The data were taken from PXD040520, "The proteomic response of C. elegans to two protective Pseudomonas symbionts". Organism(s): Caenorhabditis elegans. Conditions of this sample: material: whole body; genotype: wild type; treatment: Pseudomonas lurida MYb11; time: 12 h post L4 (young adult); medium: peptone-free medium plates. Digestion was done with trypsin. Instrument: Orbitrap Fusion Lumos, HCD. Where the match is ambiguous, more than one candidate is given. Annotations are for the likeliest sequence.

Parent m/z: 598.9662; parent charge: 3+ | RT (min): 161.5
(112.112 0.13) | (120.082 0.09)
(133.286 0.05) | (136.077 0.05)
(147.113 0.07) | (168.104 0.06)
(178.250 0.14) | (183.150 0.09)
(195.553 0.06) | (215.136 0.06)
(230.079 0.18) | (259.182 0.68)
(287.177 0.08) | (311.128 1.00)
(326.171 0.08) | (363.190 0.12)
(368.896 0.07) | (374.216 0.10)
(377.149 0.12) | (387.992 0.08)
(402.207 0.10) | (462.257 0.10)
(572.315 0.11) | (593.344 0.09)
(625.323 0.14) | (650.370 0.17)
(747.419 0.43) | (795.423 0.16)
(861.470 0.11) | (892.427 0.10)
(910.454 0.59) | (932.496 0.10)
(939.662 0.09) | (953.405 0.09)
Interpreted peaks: 593.344 y5 | 650.370 y6 | 747.419 y7 | 374.216 y7++ | 861.470 y8 | 932.496 y9 | 230.079 b2 | 377.149 b3 | 120.082 imm F
Best match: DNFLMEIANPGAFVTR
Est. probability: 90%
Modified residues: none
Theoretical neutral mass: 1793.8771 Da
Matched intensity: 24%
Backbone bonds with an ion: 7 of 15
Protein: Glycoside hydrolase family 31 N-terminal domain-containing protein (aagr-4, O17352)
Position in protein: 880-895